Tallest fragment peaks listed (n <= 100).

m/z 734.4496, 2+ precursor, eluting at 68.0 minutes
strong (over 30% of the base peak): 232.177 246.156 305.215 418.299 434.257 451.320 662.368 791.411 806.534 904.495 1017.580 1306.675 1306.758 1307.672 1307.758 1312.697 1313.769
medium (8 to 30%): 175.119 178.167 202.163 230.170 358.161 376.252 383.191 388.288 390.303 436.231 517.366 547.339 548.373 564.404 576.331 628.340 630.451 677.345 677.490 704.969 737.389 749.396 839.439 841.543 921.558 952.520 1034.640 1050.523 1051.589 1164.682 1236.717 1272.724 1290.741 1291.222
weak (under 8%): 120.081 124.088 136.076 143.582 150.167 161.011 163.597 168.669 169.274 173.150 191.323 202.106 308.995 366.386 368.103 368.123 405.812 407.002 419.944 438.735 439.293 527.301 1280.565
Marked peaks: whole tag 305.22, LDE internal 358.16, b1 434.26, y1 451.32, b2 547.34, y2 564.40, b3 662.37, y3 677.49, b4 791.41, y4 806.53, b5 904.50, y5 921.56, b6 1017.58, y6 1034.64
Possible sequences: {"[TMTpro]-ELDELLK[TMTpro]": "30%", "[TMTpro]-ELDEIIK[TMTpro]": "30%", "[TMTpro]-EIDELIK[TMTpro]": "30%"}
Mass alone cannot separate the I and L versions.
Measured neutral mass: 1466.885 Da

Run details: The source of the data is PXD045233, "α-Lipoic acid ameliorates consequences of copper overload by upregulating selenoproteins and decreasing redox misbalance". Derived from Mus musculus. Experimental condition: strain: 3T3-L1; material: preadipocytes; method: TMTpro labelling, no fractionation. Peptides were generated by digestion with trypsin. Fragmentation method: HCD.